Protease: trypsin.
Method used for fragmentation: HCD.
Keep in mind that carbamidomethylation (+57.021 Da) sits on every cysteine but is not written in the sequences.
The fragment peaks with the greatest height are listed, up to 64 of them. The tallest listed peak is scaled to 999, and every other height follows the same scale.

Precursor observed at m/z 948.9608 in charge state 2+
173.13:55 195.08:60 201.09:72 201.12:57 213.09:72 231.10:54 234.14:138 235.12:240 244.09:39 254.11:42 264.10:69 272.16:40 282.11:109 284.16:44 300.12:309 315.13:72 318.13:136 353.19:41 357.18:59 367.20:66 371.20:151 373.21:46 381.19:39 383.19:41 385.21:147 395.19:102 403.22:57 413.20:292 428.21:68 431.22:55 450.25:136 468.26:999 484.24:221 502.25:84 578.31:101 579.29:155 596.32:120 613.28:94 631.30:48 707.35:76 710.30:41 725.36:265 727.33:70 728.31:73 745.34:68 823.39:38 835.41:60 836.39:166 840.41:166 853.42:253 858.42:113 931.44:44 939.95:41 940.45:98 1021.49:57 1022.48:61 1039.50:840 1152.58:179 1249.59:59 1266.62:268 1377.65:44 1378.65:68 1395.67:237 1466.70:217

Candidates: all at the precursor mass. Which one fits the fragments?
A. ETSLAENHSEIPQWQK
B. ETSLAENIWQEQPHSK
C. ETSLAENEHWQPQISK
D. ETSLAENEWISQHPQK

ETSLAENIWQEQPHSK, choice B. Totals of matched b and y ions: 10 for A, 18 for B, 11 for C and 10 for D.

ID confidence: 0.99
What each peak is:
173.13: int SL-CO
201.09: int AE
201.12: int SL
213.09: b2-H2O
231.10: b2
234.14: y2
235.12: int PH
244.09: int EN
272.16: int SLA
300.12: b3-H2O
315.13: int AEN
318.13: b3
353.19: y3-H2O
357.18: int ENI
371.20: y3
373.21: int TSLA
403.22: a4
413.20: b4-H2O
428.21: int LAEN
431.22: b4
450.25: y4-H2O
468.26: y4
484.24: b5-H2O
502.25: b5
578.31: y5-H2O
579.29: y5-NH3
596.32: y5
613.28: b6-H2O
631.30: b6
707.35: y6-H2O
725.36: y6
727.33: b7-H2O
728.31: b7-NH3
745.34: b7
823.39: b14-H2O++
835.41: y7-H2O
836.39: y7-NH3
840.41: b8-H2O
853.42: y7
858.42: b8
939.95: precursor-H2O++
940.45: precursor-NH3++
1021.49: y8-H2O
1022.48: y8-NH3
1039.50: y8
1152.58: y9
1249.59: y10-NH3
1266.62: y10
1377.65: y11-H2O
1378.65: y11-NH3
1395.67: y11
1466.70: y12